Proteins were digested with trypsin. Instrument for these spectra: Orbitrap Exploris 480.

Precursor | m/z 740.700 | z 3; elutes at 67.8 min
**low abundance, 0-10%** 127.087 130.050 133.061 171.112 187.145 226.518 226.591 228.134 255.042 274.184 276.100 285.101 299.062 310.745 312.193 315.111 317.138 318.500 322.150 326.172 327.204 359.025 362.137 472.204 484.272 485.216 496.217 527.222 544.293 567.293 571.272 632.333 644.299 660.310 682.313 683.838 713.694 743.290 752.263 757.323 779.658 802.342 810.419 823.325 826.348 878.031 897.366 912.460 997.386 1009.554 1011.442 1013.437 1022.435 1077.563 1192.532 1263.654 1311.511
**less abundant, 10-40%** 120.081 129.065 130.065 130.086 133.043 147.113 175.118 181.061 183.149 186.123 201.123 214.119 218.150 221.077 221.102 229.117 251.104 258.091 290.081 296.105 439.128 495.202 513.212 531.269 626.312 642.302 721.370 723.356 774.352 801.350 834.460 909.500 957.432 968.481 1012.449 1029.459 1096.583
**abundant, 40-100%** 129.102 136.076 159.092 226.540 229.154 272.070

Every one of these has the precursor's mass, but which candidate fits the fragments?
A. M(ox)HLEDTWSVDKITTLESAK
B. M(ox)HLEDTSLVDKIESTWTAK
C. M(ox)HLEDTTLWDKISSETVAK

C
b and y ions matched: 6 for A, 7 for B and 12 for C.

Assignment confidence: 99%
Peak annotations:
147.113: y1
218.150: y2
721.370: y7
834.460: y8
1077.563: y10
1263.654: y11
632.333: y11(2+)
968.481: y17(2+)
285.101: b2
527.222: b4
743.290: b6
957.432: b8
129.102: y1-H2O
130.086: y1-NH3
201.123: y2-NH3
221.102: b2-CH4SO
826.348: b7-H2O
159.092: immonium W